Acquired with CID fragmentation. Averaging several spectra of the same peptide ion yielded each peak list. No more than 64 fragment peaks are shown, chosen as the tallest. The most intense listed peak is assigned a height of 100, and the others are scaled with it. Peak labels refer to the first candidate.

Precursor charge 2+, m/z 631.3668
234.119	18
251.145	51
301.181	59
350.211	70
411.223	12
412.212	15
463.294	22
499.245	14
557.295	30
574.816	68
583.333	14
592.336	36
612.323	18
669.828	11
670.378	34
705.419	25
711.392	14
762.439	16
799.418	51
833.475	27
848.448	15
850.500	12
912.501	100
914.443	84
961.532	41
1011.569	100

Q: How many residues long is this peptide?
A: It contains 12 residues.

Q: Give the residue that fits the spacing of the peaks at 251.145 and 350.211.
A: The residue mass of valine (V) is 99.068, which matches the gap of 99.066.

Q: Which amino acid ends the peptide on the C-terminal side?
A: That is lysine (K).

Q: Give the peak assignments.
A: {"301.181": "y3 +PGK", "557.295": "y6 +GAQ", "670.378": "y7 +L", "799.418": "y8 +E", "912.501": "y9 +I", "1011.569": "y10 +V", "574.816": "y11^2 +H", "251.145": "b2 +LH", "350.211": "b3 +V", "463.294": "b4 +I", "592.336": "b5 +E", "705.419": "b6 +L", "762.439": "b7 +G", "833.475": "b8 +A", "961.532": "b9 +Q", "411.223": "y4-H2O", "412.212": "y4-NH3"}

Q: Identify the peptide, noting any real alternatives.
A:
1. LHVIELGAQPGK: confident

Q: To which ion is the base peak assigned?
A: Identity of m/z 1011.569: y10 - the last 10 residues (VIELGAQPGK), charge 1+.

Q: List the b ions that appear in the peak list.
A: b2, b3, b4, b5, b6, b7, b8 and b9.

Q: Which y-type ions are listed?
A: y3, y6, y7, y8, y9, y10 and y11.